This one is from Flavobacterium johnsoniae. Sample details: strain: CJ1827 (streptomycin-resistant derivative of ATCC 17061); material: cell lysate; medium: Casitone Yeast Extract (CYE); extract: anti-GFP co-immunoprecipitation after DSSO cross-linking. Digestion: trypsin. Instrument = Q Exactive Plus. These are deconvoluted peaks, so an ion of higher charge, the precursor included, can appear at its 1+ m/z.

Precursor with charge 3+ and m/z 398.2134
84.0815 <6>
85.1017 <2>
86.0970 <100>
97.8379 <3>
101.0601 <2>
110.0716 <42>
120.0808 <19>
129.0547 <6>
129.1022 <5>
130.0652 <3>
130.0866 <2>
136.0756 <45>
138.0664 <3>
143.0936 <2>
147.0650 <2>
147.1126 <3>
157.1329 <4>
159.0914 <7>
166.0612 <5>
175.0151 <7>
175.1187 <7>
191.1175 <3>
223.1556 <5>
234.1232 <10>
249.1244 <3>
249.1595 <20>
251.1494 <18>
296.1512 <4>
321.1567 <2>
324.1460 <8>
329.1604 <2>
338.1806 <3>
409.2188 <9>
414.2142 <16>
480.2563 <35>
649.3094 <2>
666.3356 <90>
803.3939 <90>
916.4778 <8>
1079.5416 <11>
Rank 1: IYLHWAAYR
Match confidence: confident, 99%
Also possible: none
Formula: C59H81N15O12; Mass error: -0.5 ppm; Explained intensity: 85%; Cleavages seen: 8 of 8; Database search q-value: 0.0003; Source protein: Uncharacterized protein (BKM63_19670, A0A1J7C3A5); Protein positions: 94-102; Precursor neutral mass: 1191.618 Da; Residues whose order the peaks leave open: none
Labelled peaks:
mz,ion
175.1187,y1
338.1806,y2
409.2188,y3
480.2563,y4
666.3356,y5
803.3939,y6
916.4778,y7
1079.5416,y8
321.1567,y2-NH3
649.3094,y5-NH3
249.1595,a2
223.1556,int. LH-CO
251.1494,int. LH
296.1512,int. HW-CO
324.1460,int. HW
329.1604,int. WAA
414.2142,int. YLH
86.0970,imm(L/I)
110.0716,imm(H)
136.0756,imm(Y)
159.0914,imm(W)